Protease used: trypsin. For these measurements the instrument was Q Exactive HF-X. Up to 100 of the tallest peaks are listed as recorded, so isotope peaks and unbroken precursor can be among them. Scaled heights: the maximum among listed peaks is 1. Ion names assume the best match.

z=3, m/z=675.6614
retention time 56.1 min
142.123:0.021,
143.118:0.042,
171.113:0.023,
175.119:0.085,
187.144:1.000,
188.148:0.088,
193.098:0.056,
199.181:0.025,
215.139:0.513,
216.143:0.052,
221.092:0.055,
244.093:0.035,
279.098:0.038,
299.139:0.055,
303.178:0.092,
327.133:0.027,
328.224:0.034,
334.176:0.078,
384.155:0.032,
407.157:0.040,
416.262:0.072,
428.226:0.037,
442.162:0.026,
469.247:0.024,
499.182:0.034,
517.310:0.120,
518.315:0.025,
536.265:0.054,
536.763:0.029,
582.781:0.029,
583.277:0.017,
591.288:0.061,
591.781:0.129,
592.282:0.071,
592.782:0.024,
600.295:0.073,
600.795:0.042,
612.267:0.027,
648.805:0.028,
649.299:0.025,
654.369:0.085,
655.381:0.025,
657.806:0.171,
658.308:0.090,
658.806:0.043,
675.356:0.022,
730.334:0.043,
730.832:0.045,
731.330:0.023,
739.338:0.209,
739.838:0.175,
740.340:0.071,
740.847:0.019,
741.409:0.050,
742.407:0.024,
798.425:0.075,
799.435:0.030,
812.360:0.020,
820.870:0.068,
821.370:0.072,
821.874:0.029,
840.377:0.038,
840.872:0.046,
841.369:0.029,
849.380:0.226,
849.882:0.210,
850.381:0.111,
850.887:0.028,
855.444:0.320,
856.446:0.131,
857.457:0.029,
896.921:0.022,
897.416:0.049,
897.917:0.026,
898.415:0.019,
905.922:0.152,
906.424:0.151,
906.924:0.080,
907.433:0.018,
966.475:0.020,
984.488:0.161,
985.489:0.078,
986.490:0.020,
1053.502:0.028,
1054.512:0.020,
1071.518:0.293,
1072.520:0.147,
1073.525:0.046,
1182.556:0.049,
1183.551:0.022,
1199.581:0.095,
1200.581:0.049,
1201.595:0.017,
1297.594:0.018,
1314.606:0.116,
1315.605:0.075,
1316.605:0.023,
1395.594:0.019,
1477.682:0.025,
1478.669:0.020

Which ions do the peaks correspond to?
175.119 -> y1 +R | 303.178 -> y2 +Q | 416.262 -> y3 +I | 517.310 -> y4 +T | 654.369 -> y5 +H | 741.409 -> y6 +S | 798.425 -> y7 +G | 855.444 -> y8 +G | 428.226 -> y8++ | 984.488 -> y9 +E | 1071.518 -> y10 +S | 536.265 -> y10++ | 1199.581 -> y11 +Q | 600.295 -> y11++ | 1314.606 -> y12 +N[Deamidated] | 657.806 -> y12++ | 1477.682 -> y13 +Y | 739.338 -> y13++ | 820.870 -> y14++ +Y | 849.380 -> y15++ +G | 905.922 -> y16++ +L | 215.139 -> b2 +TL | 328.224 -> b3 +L | 966.475 -> y9-H2O | 1053.502 -> y10-H2O | 1182.556 -> y11-NH3 | 591.288 -> y11-H2O++ | 591.781 -> y11-NH3++ | 648.805 -> y12-H2O++ | 649.299 -> y12-NH3++ | 730.334 -> y13-H2O++ | 730.832 -> y13-NH3++ | 812.360 -> y14-NH3++ | 840.377 -> y15-H2O++ | 840.872 -> y15-NH3++ | 896.921 -> y16-H2O++ | 897.416 -> y16-NH3++ | 187.144 -> a2 | 143.118 -> internal LG-CO | 171.113 -> internal LG | 193.098 -> internal GY-CO | 221.092 -> internal GY | 244.093 -> internal N[Deamidated]Q | 279.098 -> internal YN[Deamidated] | 299.139 -> internal YY-CO | 327.133 -> internal YY | 334.176 -> internal LGY | 384.155 -> internal GYY | 407.157 -> internal YN[Deamidated]Q | 442.162 -> internal YYN[Deamidated] | 499.182 -> internal GYYN[Deamidated] | 188.148 -> a2 isotope | 216.143 -> b2 isotope | 518.315 -> y4 isotope | 536.763 -> y10++ isotope | 592.282 -> y11-NH3++ isotope | 592.782 -> y11-NH3++ 2nd isotope | 600.795 -> y11++ isotope | 658.308 -> y12++ isotope | 658.806 -> y12++ 2nd isotope | 731.330 -> y13-NH3++ isotope | 739.838 -> y13++ isotope | 740.340 -> y13++ 2nd isotope | 740.847 -> y13++ 3rd isotope | 742.407 -> y6 isotope | 799.435 -> y7 isotope | 821.370 -> y14++ isotope | 821.874 -> y14++ 2nd isotope | 841.369 -> y15-NH3++ isotope | 849.882 -> y15++ isotope | 850.381 -> y15++ 2nd isotope | 850.887 -> y15++ 3rd isotope | 856.446 -> y8 isotope | 897.917 -> y16-NH3++ isotope | 898.415 -> y16-NH3++ 2nd isotope | 906.424 -> y16++ isotope | 906.924 -> y16++ 2nd isotope | 907.433 -> y16++ 3rd isotope | 985.489 -> y9 isotope | 986.490 -> y9 2nd isotope | 1054.512 -> y10-H2O isotope | 1072.520 -> y10 isotope | 1073.525 -> y10 2nd isotope | 1183.551 -> y11-NH3 isotope | 1200.581 -> y11 isotope | 1201.595 -> y11 2nd isotope | 1315.605 -> y12 isotope | 1316.605 -> y12 2nd isotope

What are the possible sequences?
TLLGYYN[Deamidated]QSEGGSHTIQR [0.99]

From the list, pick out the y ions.
y1, y2, y3, y4, y5, y6, y7, y8, y9, y10, y11, y12, y13, y14, y15 and y16.

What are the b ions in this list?
b2 and b3.

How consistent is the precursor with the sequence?
The theoretical m/z is 675.6606, which gives an error of +1.2 ppm.